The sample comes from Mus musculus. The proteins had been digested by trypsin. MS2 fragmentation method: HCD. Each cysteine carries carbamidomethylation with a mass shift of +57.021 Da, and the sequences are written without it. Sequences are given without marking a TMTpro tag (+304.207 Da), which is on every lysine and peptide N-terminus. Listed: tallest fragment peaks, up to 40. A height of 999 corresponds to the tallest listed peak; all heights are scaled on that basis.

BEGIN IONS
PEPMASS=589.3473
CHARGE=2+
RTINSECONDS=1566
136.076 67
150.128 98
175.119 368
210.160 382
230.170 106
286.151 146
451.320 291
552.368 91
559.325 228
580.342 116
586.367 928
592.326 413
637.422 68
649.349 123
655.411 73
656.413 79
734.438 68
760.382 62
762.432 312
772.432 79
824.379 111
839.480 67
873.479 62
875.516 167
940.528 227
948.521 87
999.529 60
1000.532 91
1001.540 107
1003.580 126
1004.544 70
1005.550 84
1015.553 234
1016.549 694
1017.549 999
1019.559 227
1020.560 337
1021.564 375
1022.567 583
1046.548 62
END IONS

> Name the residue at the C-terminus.
R (arginine).

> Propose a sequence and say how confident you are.
TADGLIQR [99%]

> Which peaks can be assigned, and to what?
mz,ion
175.119,y1
286.151,y2-NH3
580.342,precursor-H2O 2+
586.367,y5
592.326,b3
649.349,b4
734.438,a5
762.432,b5
772.432,y7
875.516,b6
1003.580,b7